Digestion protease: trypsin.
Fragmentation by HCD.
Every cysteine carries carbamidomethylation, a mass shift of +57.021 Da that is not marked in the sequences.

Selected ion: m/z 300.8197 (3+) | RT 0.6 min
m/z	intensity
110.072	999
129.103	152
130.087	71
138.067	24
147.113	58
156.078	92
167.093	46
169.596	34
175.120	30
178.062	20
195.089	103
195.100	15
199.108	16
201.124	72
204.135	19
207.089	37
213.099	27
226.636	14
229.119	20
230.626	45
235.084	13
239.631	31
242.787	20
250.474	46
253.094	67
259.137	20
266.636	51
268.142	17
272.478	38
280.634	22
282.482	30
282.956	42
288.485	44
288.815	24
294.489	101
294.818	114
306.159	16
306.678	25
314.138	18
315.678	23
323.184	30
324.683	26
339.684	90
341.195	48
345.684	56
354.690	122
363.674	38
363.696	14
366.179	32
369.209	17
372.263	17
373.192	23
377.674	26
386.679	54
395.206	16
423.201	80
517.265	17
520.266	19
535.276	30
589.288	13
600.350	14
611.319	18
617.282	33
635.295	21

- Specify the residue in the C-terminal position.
  Lysine [K].

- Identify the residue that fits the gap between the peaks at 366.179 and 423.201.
  With a residue mass of 57.021, glycine (G) matches the gap of 57.022.

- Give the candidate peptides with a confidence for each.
  HN[Deamidated]LGHGHK, 99%

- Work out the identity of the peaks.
  110.072,immonium H
129.103,y1-H2O
130.087,y1-NH3
147.113,y1
167.093,int. GH-CO
195.089,int. GH
201.124,int. N[Deamidated]L-CO
229.119,int. N[Deamidated]L
235.084,b2-H2O
239.631,y4++
253.094,b2
268.142,y5++
280.634,b5++
294.818,parent-H2O+++
323.184,y3-H2O
324.683,y6++
341.195,y3
366.179,b3
377.674,b7++
395.206,a4
423.201,b4
535.276,y5
589.288,a6
617.282,b6